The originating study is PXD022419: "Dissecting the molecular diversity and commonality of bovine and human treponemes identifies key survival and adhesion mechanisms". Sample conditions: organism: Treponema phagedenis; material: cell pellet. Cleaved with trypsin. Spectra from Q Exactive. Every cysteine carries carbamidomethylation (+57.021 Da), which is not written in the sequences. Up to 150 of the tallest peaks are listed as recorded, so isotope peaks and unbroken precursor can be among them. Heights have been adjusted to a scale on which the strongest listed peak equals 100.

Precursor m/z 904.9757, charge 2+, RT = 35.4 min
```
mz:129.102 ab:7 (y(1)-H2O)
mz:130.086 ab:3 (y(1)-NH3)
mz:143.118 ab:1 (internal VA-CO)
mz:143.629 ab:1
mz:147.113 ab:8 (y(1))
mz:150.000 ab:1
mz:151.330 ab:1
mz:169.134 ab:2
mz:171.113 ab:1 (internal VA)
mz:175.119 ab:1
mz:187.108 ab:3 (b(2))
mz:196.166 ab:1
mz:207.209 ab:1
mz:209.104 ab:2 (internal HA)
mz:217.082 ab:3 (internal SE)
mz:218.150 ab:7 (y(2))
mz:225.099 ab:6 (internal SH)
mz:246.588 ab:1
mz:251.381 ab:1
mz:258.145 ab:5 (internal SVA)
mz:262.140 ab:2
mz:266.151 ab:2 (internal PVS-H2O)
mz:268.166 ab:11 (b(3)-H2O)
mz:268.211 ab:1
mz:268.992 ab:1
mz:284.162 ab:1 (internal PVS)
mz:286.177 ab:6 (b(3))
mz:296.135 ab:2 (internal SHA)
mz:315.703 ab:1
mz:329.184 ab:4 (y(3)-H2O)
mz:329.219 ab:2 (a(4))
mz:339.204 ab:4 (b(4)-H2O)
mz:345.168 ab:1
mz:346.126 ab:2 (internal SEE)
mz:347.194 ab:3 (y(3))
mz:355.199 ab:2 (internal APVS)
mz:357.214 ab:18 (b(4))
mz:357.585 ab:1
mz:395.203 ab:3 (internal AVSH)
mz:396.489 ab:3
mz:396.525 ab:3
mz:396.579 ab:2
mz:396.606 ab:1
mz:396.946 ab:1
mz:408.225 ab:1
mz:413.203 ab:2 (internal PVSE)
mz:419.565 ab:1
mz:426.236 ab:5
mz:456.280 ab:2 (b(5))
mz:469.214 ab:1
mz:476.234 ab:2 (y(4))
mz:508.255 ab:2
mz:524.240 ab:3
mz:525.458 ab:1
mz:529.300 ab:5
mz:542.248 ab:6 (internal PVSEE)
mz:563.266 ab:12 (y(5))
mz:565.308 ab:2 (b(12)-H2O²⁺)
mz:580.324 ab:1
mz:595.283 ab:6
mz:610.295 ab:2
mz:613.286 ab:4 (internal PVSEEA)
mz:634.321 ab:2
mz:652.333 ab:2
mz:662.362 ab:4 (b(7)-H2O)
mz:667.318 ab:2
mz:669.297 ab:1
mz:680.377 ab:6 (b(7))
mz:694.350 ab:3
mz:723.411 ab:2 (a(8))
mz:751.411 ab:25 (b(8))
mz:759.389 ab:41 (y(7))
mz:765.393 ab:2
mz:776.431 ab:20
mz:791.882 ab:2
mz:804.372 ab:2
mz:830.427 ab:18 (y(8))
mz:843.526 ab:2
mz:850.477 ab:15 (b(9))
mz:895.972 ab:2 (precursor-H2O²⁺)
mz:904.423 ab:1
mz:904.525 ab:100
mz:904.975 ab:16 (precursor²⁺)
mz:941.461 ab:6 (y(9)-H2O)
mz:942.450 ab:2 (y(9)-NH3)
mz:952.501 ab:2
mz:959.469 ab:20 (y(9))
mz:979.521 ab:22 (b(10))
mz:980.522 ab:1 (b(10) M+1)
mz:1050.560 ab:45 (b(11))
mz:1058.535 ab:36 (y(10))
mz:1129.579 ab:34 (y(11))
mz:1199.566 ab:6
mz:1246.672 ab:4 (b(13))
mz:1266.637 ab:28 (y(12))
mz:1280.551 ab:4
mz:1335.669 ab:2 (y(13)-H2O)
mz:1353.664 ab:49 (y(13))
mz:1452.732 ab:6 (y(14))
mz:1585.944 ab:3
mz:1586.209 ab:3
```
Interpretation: VSVAVSHAVEAPVSEEAK
Est. probability: 99%
Elemental formula: C78H129N21O28
Error: +2.9 ppm
Backbone bonds with an ion: 15 of 17
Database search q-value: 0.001
From protein: Flagellar filament outer layer protein (flaA, A0A0B7GZY3)
Location: 91-108
Measured neutral mass: 1807.937 Da
Termini: one end was not made by the enzyme
Stretches of unproven order: V1-S2, P12-V13